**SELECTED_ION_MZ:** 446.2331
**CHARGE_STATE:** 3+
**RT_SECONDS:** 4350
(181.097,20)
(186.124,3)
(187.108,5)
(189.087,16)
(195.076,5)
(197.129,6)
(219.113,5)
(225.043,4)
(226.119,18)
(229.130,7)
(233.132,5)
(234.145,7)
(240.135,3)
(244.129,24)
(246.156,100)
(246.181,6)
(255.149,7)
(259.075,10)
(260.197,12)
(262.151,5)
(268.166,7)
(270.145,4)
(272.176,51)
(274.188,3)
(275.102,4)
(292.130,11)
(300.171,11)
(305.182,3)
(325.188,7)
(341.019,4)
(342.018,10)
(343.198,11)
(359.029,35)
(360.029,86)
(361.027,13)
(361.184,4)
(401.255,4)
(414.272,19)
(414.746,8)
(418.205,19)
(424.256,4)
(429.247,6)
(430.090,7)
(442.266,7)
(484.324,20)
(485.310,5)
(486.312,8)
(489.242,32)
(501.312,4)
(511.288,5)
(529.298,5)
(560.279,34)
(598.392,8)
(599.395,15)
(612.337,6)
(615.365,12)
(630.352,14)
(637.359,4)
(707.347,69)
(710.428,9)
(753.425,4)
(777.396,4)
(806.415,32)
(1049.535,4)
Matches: {"TSVDKVFAAGDAR": "99%"}
PTMs: none
Molecular formula: C57H93N17O20
Theoretical neutral mass: 1335.6783 Da
Mass error: -0.6 ppm
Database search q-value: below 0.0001
Order not shown by the fragments: T1-S2, D4-K5, A12-R13
What each peak is: {"246.156": "y(2) +AR", "361.184": "y(3) +D", "181.097": "y(3)++", "418.205": "y(4) +G", "489.242": "y(5) +A", "560.279": "y(6) +A", "707.347": "y(7) +F", "806.415": "y(8) +V", "1049.535": "y(10) +DK", "189.087": "b(2) +TS", "630.352": "b(6)", "229.130": "y(2)-NH3", "270.145": "b(3)-H2O", "612.337": "b(6)-H2O", "343.198": "VDK internal", "442.266": "VDKV internal"}

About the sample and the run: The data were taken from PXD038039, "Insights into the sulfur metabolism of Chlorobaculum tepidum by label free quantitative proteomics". The sample comes from Chlorobaculum tepidum TLS. Conditions of this sample: material: whole cell lysate; time: 40 hours post incubation. Proteins were digested with trypsin. The data were collected using HCD fragmentation.